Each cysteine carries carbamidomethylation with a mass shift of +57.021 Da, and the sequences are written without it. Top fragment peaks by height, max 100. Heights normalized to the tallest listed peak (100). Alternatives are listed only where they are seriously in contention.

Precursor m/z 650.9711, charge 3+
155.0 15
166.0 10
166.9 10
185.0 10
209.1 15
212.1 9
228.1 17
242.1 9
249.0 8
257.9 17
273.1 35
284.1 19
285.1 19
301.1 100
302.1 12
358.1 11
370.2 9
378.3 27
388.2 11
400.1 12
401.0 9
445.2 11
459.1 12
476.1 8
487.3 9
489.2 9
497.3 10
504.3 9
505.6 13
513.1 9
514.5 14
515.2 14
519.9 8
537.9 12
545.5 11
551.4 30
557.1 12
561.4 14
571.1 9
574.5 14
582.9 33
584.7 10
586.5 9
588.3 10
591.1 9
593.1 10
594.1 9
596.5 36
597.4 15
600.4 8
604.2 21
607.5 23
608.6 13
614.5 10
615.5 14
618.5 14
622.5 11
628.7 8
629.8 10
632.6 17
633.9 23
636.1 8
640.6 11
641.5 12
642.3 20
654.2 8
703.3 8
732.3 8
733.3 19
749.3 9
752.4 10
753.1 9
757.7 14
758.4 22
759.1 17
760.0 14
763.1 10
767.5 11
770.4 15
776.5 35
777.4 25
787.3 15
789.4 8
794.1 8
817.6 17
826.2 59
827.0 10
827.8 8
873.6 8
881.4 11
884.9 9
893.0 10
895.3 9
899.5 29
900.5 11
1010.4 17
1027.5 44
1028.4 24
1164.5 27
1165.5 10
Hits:
#1 YHVSYHHQEYNDGR[Label:13C(6)15N(4)]K[Label:13C(6)15N(2)] [0.99]
Modifications: a heavy SILAC label on R14 and a heavy SILAC label on K15; Error: +1.4 ppm; Intensity explained: 34%; Bond coverage: 8 of 14; Taxon: Homo sapiens; Neutral mass: 1949.891 Da; Order not shown by the fragments: Y1-H2, Y5-H6, Y10-D12, G13-K15
Annotation: a2 = 273.1 | b2 = 301.1 | y3 = 378.3 | b3 = 400.1 | b4 = 487.3 | y8 2+ = 514.5 | y13 3+ = 551.4 | y9 2+ = 582.9 | y6-H2O = 752.4 | y6 = 770.4 | y12 2+ = 776.5 | b6 or b12 2+ = 787.3 | y13 2+ = 826.2 | y7 = 899.5 | y7 13C = 900.5 | y8 = 1027.5 | y8 13C = 1028.4 | y9 or b9-NH3 = 1164.5

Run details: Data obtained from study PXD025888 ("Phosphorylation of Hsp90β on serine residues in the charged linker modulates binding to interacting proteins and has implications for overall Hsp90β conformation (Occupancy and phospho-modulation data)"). The sample was prepared from Homo sapiens. Acquired on Orbitrap Fusion. The fragment scans are low resolution (about ±0.5 m/z).